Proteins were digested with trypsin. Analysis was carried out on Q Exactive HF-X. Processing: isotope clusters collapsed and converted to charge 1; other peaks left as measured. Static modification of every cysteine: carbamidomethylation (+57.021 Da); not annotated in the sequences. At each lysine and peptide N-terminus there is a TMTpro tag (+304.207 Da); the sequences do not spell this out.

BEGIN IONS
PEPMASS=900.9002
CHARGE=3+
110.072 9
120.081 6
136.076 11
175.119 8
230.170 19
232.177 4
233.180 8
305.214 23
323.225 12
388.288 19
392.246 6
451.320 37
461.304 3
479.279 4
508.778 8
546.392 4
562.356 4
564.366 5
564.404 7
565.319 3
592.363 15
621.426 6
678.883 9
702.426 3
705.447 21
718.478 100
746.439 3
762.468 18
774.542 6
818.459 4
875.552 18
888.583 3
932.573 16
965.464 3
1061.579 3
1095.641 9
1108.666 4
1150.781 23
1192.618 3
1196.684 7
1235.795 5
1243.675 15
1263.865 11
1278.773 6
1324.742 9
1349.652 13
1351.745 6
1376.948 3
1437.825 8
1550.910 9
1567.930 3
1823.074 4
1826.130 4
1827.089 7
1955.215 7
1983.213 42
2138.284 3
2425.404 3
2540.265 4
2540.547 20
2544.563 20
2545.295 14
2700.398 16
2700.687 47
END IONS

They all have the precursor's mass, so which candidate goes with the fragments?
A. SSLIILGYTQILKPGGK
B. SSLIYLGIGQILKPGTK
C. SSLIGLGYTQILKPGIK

C, namely SSLIGLGYTQILKPGIK. Matched ions (b and y): 5 for A, 5 for B and 21 for C.

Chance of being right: 99%
What each peak is: 451.320 is y1 +K, 564.404 is y2 +I, 621.426 is y3 +G, 718.478 is y4 +P, 1150.781 is y5 +K, 1263.865 is y6 +L, 1376.948 is y7 +I, 1826.130 is y11, 392.246 is b1 +S, 479.279 is b2 +S, 592.363 is b3 +L, 705.447 is b4 +I, 762.468 is b5 +G, 875.552 is b6 +L, 932.573 is b7 +G, 1095.641 is b8 +Y, 1196.684 is b9 +T, 1324.742 is b10 +Q, 1437.825 is b11 +I, 1550.910 is b12 +L, 1983.213 is b13 +K, 546.392 is y2-H2O, 564.366 is a3, 1955.215 is a13, 2700.687 is precursor, 136.076 is imm Y, 305.214 is intact tag